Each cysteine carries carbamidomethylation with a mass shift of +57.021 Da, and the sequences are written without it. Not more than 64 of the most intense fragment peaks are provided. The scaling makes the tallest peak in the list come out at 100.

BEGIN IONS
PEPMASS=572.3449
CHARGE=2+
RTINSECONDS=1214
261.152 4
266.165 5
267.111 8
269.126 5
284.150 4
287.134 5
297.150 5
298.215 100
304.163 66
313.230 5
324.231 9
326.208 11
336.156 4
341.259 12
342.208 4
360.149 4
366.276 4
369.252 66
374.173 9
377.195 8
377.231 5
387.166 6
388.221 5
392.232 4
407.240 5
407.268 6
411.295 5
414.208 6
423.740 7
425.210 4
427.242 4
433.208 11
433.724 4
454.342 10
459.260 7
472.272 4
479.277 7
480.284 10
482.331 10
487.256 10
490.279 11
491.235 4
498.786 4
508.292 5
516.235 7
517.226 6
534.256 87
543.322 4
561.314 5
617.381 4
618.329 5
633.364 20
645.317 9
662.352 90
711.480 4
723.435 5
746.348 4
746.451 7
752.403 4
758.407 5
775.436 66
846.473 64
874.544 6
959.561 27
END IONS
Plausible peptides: {"ALLALKTEER": "near certain, 99%"}
Elemental formula: C50H90N14O16 | Calculated monoisotopic mass: 1142.6659 Da | Error: +8.1 ppm | Bond coverage: 7 of 9 | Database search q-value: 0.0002 | Precursor neutral mass: 1142.675 Da | Order taken from the database: A1-L2, E9-R10
Labelled peaks: 304.163 is y2, 433.208 is y3, 534.256 is y4, 662.352 is y5, 775.436 is y6, 388.221 is y6++, 846.473 is y7, 423.740 is y7++, 959.561 is y8, 480.284 is y8++, 298.215 is b3, 369.252 is b4, 482.331 is b5, 711.480 is b7, 287.134 is y2-NH3, 517.226 is y4-NH3, 758.407 is y6-NH3, 341.259 is a4, 454.342 is a5
Probable second peptide in the scan: EHKLPEFIK (2+, m/z 570.83): 267.111 is b2, 407.268 is y3, 508.292 is b4, 633.364 is y5, 746.451 is y6, 874.544 is y7

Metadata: Sample source (organism): Hordeum vulgare. Sample conditions: strain: Morex. Peptides were produced with trypsin as the protease. What were the spectra measured on? maXis.